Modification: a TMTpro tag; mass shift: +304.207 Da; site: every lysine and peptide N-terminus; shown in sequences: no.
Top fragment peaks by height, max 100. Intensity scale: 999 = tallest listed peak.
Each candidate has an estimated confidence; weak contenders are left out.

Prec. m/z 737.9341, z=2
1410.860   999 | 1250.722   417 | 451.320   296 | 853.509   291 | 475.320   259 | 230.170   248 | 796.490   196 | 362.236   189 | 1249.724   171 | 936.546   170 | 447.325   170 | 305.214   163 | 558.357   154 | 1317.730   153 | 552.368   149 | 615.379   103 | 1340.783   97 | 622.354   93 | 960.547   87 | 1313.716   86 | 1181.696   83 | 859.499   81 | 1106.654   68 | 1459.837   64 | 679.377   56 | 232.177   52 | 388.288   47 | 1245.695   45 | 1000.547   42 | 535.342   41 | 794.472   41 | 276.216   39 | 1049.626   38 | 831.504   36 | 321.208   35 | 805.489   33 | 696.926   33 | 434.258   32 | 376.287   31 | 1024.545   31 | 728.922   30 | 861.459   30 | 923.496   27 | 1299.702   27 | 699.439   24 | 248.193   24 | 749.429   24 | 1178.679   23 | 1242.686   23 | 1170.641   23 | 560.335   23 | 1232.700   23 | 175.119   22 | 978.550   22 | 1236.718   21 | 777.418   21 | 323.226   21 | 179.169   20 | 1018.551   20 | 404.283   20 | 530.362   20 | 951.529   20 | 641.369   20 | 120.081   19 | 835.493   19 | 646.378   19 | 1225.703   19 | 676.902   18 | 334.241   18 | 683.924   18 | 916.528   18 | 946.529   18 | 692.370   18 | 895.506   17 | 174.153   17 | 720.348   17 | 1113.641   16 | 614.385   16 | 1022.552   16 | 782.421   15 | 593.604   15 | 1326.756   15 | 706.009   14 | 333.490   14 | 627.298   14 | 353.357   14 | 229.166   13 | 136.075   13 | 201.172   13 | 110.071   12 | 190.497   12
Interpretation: GLM[Oxidation]GPFTK
ID confidence: 0.99
Modifications: oxidation on M3; Formula: C55[13C]14H113N11[15N]4O17S; Mass error: +1.7 ppm; Bond coverage: 7 of 7; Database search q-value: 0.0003; Source protein: Alpha-aminoadipic semialdehyde synthase, mitochondrial (Aass, Q99K67); Position in protein: 894-901; Taxon: Mus musculus; Observed mass: 1473.854 Da; Order not fixed by the main ion series: none
Fragment matches:
| m/z | ion |
|---|---|
| 451.320 | y1 +K |
| 552.368 | y2 +T |
| 699.439 | y3 +F |
| 796.490 | y4 +P |
| 853.509 | y5 +G |
| 1000.547 | y6 +M[Oxidation] |
| 362.236 | b1 +G |
| 475.320 | b2 +L |
| 622.354 | b3 +M[Oxidation] |
| 679.377 | b4 +G |
| 923.496 | b6 +PF |
| 1024.545 | b7 +T |
| 535.342 | y2-NH3 |
| 835.493 | y5-H2O |
| 936.546 | y6-CH4SO |
| 1049.626 | y7-CH4SO |
| 558.357 | b3-CH4SO |
| 615.379 | b4-CH4SO |
| 859.499 | b6-CH4SO |
| 960.547 | b7-CH4SO |
| 334.241 | a1 |
| 447.325 | a2 |
| 895.506 | a6 |
| 728.922 | prec-H2O^2 |
| 120.081 | F immonium |
| 305.214 | cleaved tag |

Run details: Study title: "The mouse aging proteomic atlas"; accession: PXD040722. The sample material stems from Mus musculus. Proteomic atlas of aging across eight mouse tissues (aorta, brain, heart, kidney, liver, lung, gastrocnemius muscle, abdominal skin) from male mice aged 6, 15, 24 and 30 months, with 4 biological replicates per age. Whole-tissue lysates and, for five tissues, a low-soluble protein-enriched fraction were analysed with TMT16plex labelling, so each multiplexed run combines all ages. Digestion was done with trypsin. The data come from Orbitrap Fusion Lumos.